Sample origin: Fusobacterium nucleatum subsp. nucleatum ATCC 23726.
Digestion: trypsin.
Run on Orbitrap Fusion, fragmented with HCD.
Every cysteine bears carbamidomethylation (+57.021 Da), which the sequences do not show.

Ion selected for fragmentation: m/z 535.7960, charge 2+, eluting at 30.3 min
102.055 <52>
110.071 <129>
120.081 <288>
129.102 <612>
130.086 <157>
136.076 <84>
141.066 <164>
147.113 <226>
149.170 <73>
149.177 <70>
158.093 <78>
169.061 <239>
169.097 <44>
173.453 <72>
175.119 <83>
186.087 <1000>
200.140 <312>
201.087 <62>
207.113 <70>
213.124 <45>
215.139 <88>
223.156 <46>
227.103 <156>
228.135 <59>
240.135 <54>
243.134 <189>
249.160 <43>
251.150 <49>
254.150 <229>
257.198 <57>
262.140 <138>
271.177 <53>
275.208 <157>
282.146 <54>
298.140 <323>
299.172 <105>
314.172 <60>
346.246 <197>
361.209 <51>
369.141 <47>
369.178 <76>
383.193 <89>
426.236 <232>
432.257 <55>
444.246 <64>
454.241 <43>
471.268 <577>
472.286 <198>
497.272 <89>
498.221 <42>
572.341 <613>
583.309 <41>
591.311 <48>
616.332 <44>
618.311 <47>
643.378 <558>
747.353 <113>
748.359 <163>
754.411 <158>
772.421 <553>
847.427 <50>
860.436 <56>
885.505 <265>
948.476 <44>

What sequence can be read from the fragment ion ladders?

The precursor appears at m/z 535.7960 with charge 2+; its neutral mass is 1069.577 Da.

y series from the C-terminal end, starting value H2O + H+ (19.018):
y1 147.113: +128.095 = K
y2 275.208: +128.095 = K
y3 346.246: +71.038 = A
y5 572.341: +226.095 = maybe E + P; order not shown
y6 643.378: +71.037 = A
y7 772.421: +129.043 = E
y8 885.505: +113.084 = L/I
Delta mass, final y ion to intact peptide (MH+): 185.08 = maybe A + N, or G + Q; order not shown

From the N-terminus, the b series, with one proton (1.007) as its origin:
b2 186.087: +185.080 = maybe A + N, or G + Q; order not shown
b3 299.172: +113.085 = L/I

Sequence with mass gaps: {185.080}LEA{226.095}AKK. Each L may be isoleucine.

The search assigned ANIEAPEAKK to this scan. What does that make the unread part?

185.080: AN, 185.080 by calculation
226.095: PE, 226.095 by calculation
The whole peptide comes to 1069.577 Da, against 1069.577 measured.

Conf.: 99%
Peak assignments:
mz,ion
102.06,immonium E
129.10,y(1)-H2O
130.09,y(1)-NH3
147.11,y(1)
158.09,a(2)
169.06,b(2)-NH3
169.10,int AP
186.09,b(2)
200.14,int AK
201.09,int EA
215.14,int IE-CO
227.10,int PE
228.14,int NI
243.13,int IE
257.20,y(2)-H2O
271.18,a(3)
275.21,y(2)
282.15,b(3)-NH3
298.14,int EAP
299.17,b(3)
314.17,int IEA
346.25,y(3)
369.18,int APEA
426.24,int PEAK
572.34,y(5)
643.38,y(6)
754.41,y(7)-H2O
772.42,y(7)
885.51,y(8)